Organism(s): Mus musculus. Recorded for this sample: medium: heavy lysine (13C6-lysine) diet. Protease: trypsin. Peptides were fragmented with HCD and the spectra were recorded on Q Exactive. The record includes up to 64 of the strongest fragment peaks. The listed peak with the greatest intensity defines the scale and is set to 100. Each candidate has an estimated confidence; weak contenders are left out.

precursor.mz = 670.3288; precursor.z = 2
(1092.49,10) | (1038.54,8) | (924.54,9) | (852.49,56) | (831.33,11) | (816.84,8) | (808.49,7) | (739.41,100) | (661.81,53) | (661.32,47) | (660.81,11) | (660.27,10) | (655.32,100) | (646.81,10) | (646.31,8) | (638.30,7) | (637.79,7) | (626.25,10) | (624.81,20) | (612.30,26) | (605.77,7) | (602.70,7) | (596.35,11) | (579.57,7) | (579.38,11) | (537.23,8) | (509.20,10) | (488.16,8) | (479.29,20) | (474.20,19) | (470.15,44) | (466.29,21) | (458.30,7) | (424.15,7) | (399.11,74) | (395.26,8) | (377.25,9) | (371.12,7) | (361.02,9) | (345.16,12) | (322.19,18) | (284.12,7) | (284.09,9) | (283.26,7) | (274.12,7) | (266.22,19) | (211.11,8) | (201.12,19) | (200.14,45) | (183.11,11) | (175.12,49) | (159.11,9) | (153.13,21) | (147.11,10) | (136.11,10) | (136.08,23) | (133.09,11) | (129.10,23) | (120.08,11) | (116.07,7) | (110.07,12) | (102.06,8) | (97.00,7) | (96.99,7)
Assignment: EGDDAIC[Carbamidomethyl]LAELK[Label:13C(6)] (99%)
Modifications: carbamidomethylation on C7 and a heavy SILAC label on K12
Theoretical neutral mass: 1338.6433 Da
Mass error: -0.2 ppm
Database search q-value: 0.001
Order taken from the database: E1-A5
Peak assignments:
(1092.49,10) "?" | (1038.54,8) "?" | (924.54,9) "?" | (852.49,56) "y7" | (831.33,11) "?" | (816.84,8) "?" | (808.49,7) "?" | (739.41,100) "y6" | (661.81,53) "p-NH3²⁺" | (661.32,47) "p-H2O²⁺" | (660.81,11) "?" | (660.27,10) "?" | (655.32,100) "?" | (646.81,10) "?" | (646.31,8) "?" | (638.30,7) "?" | (637.79,7) "?" | (626.25,10) "?" | (624.81,20) "?" | (612.30,26) "?" | (605.77,7) "?" | (602.70,7) "?" | (596.35,11) "?" | (579.57,7) "?" | (579.38,11) "y5" | (537.23,8) "?" | (509.20,10) "?" | (488.16,8) "b5" | (479.29,20) "?" | (474.20,19) "int C[Carbamidomethyl]LAE" | (470.15,44) "b5-H2O" | (466.29,21) "y4" | (458.30,7) "?" | (424.15,7) "?" | (399.11,74) "b4-H2O" | (395.26,8) "y3" | (377.25,9) "y3-H2O" | (371.12,7) "?" | (361.02,9) "?" | (345.16,12) "int AIC[Carbamidomethyl]" | (322.19,18) "?" | (284.12,7) "?" | (284.09,9) "b3-H2O" | (283.26,7) "?" | (274.12,7) "int IC[Carbamidomethyl]" | (266.22,19) "y2" | (211.11,8) "?" | (201.12,19) "?" | (200.14,45) "?" | (183.11,11) "?" | (175.12,49) "?" | (159.11,9) "?" | (153.13,21) "y1" | (147.11,10) "?" | (136.11,10) "y1-NH3" | (136.08,23) "?" | (133.09,11) "?" | (129.10,23) "?" | (120.08,11) "?" | (116.07,7) "?" | (110.07,12) "?" | (102.06,8) "a1" | (97.00,7) "?" | (96.99,7) "?"